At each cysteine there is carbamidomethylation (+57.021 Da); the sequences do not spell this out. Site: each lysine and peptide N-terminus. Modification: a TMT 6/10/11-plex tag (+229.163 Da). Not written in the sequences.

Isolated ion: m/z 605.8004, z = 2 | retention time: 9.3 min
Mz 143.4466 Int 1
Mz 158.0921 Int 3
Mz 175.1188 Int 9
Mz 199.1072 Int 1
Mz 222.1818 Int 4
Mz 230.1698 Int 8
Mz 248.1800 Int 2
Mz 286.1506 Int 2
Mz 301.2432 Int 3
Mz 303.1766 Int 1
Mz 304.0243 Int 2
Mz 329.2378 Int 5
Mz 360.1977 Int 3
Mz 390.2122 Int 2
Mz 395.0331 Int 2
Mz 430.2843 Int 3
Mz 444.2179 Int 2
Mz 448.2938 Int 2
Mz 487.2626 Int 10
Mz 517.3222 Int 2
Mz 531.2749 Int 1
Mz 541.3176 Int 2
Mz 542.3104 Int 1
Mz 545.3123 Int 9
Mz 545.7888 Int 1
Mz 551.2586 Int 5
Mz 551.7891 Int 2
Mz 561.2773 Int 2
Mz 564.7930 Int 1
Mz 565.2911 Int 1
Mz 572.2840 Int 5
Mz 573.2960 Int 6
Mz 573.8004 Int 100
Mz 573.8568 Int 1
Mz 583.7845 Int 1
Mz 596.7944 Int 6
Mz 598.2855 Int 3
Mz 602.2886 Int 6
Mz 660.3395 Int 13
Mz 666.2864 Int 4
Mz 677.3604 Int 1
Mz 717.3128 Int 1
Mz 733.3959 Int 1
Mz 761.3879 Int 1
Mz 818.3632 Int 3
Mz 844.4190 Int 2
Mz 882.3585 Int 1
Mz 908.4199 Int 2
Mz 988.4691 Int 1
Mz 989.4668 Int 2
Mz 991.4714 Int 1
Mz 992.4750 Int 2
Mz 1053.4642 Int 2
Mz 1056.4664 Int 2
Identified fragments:
175.1188,y1
303.1766,y2
551.2586,y4
666.2864,y5
882.3585,y7
329.2378,b1
430.2843,b2
545.3123,b3
660.3395,b4
761.3879,b5
908.4199,b6
158.0921,y1-NH3
286.1506,y2-NH3
487.2626,y4-CH4SO
602.2886,y5-CH4SO
717.3128,y6-CH4SO
818.3632,y7-CH4SO
844.4190,b6-CH4SO
301.2432,a1
517.3222,a3
733.3959,a5
573.8004,p-CH4SO^2+
596.7944,p-H2O^2+
230.1698,tag ion
Proposed peptide: VTN[+0.9840]DTM[+15.9949]QR - 99%
Mods: deamidation on N3 and oxidation on M6 | Elemental formula: C45[13C]4H84N13[15N]O19S | Monoisotopic mass: 1209.5862 Da | Precursor mass error: +0.0 ppm | Intensity explained: 76% | Measured neutral mass: 1209.586 Da

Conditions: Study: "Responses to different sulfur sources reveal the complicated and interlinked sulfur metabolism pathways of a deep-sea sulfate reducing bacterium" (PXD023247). Sample species: Oceanidesulfovibrio marinus. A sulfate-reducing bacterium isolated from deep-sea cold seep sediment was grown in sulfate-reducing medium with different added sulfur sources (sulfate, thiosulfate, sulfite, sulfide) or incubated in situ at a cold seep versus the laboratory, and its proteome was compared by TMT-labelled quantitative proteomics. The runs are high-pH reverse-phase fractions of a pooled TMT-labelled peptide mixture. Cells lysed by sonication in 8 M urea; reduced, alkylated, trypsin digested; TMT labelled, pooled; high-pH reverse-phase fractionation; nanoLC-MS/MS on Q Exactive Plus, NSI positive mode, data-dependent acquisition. Recorded for this sample: run type: fraction series; strain: CS1; material: cells. Proteolysis was carried out with trypsin. Spectra were recorded on Q Exactive Plus using HCD fragmentation.